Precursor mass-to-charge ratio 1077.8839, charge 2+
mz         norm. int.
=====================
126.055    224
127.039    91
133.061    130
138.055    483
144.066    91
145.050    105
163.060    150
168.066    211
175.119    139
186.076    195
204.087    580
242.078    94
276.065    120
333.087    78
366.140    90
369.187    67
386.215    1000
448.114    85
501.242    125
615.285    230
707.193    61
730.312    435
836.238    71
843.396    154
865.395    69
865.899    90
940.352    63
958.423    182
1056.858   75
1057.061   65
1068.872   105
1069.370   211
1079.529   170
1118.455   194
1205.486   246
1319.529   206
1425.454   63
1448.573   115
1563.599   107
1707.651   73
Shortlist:
1. DC[Carbamidomethyl]GDGSDENSC[Carbamidomethyl]DIDNDPNR (confident)
Mods: carbamidomethylation on C2 and carbamidomethylation on C11
Intensity explained: 59%
Cleavages seen: 15 of 18
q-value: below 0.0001
Ions assigned:
* 175.12 = y1
* 386.22 = y3
* 501.24 = y4
* 615.29 = y5
* 730.31 = y6
* 843.40 = y7
* 958.42 = y8
* 1118.46 = y9
* 1205.49 = y10
* 1319.53 = y11
* 1448.57 = y12
* 1563.60 = y13
* 1707.65 = y15
* 940.35 = y17^2
* 276.07 = b2
* 333.09 = b3
* 448.11 = b4
* 707.19 = b7
* 836.24 = b8
* 1425.45 = b13
* 369.19 = y3-17
* 1068.87 = precursor-18^2
* 1069.37 = precursor-17^2

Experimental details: organism=Bombyx mori. Experimental condition: extract: HILIC glycopeptide enrichment, trypsin in-solution digest. The protease used was trypsin. The peptide ions were fragmented by HCD; the mass spectrometer was Q Exactive HF.